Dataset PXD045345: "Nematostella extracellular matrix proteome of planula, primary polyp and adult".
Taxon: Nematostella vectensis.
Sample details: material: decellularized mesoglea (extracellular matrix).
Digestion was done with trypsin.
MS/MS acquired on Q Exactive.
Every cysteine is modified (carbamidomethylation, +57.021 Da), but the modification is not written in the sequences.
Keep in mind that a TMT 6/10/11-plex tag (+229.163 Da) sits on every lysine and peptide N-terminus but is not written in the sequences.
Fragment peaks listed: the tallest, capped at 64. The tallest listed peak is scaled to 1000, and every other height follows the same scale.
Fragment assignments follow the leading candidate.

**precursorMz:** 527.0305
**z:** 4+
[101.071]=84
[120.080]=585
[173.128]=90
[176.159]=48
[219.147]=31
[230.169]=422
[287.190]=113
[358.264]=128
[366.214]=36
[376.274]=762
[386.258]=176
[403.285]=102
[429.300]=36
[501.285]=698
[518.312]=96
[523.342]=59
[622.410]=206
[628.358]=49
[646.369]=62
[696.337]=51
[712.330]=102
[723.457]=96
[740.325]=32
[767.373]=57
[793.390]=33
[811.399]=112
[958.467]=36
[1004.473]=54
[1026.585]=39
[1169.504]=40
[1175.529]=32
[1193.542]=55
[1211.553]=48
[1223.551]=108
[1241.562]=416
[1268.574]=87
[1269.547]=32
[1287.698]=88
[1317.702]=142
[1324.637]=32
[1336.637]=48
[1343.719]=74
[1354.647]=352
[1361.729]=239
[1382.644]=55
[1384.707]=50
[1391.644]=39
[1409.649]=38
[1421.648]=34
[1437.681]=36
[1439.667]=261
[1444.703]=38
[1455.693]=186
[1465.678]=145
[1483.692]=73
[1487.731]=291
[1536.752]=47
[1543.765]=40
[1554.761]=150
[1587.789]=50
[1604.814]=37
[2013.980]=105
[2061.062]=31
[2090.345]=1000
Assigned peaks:
376.274: y1
523.342: y2
622.410: y3
723.457: y4
1604.814: y12
287.190: b1
386.258: b2
501.285: b3
1269.547: b10
1382.644: b11
1483.692: b12
1587.789: y12-17
1465.678: b12-18
358.264: a2
1241.562: a10
1354.647: a11
1455.693: a12
101.071: imm. Q
120.080: imm. F
230.169: tag ion
Proposed sequence: GVDQDGFSPVLTVFK with a calcium ion in place of two protons (+37.947 Da) (unlocalised)
Probability: 90%
Source protein: TCTP domain-containing protein (NEMVEDRAFT_v1g132059, A7SUA9) | Organism: Nematostella vectensis | Measured neutral mass: 2104.093 Da